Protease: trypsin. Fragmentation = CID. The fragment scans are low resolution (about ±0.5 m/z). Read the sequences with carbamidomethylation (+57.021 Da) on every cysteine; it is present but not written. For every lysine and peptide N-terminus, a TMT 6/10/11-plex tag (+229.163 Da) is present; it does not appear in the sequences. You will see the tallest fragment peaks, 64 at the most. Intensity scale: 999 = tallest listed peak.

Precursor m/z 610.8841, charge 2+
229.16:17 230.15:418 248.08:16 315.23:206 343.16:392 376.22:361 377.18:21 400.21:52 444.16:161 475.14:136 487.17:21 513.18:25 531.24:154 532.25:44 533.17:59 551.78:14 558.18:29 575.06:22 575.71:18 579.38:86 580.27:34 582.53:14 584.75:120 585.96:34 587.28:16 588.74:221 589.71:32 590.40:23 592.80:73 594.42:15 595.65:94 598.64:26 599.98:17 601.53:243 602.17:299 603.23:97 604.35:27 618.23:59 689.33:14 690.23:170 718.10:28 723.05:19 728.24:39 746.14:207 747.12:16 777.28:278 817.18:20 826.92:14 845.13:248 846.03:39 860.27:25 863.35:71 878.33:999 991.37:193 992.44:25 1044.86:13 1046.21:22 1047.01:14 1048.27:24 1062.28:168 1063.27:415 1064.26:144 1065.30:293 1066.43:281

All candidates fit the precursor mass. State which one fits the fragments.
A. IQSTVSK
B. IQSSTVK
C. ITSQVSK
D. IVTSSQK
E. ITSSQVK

E (ITSSQVK). Matched fragment ions of the b and y series: 5 for A, 7 for B, 8 for C, 4 for D and 12 for E.

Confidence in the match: 99%
Ions assigned: 315.23 a1; 343.16 b1; 376.22 y1; 377.18 y1 isotope; 444.16 b2; 475.14 y2; 513.18 b3-18; 531.24 b3; 532.25 b3 isotope; 601.53 p-18(2+); 603.23 y3; 604.35 y3 isotope; 618.23 b4; 690.23 y4; 728.24 b5-18; 746.14 b5; 747.12 b5 isotope; 777.28 y5; 860.27 y6-18; 878.33 y6